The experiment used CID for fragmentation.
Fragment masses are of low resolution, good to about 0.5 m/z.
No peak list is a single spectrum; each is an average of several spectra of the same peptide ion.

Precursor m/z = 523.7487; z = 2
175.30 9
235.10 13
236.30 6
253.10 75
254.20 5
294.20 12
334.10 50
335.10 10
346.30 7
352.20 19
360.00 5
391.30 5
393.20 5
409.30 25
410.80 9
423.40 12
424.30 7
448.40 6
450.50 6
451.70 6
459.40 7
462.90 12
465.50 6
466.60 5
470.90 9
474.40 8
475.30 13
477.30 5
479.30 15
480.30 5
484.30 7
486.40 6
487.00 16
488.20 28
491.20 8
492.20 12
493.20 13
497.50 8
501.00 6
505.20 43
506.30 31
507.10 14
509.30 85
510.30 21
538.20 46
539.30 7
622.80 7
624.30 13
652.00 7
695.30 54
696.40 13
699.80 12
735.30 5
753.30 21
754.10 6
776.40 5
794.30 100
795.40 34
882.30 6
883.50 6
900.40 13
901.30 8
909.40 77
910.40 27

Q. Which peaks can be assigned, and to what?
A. 294.20 y2 +FK; 509.30 y4 +TN; 624.30 y5 +D; 695.30 y6 +A; 794.30 y7 +V; 909.40 y8 +D; 253.10 b2 +HD; 352.20 b3 +V; 538.20 b5 +AD; 753.30 b7 +TN; 900.40 b8 +F; 491.20 y4-H2O; 492.20 y4-NH3; 776.40 y7-H2O; 235.10 b2-H2O; 334.10 b3-H2O; 735.30 b7-H2O; 882.30 b8-H2O; 510.30 y4 13C; 539.30 b5 13C; 696.40 y6 13C; 795.40 y7 13C; 901.30 b8 13C; 910.40 y8 13C

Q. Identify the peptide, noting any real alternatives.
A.
  HDVADTNFK | 0.99

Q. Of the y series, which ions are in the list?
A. y2, y4, y5, y6, y7 and y8.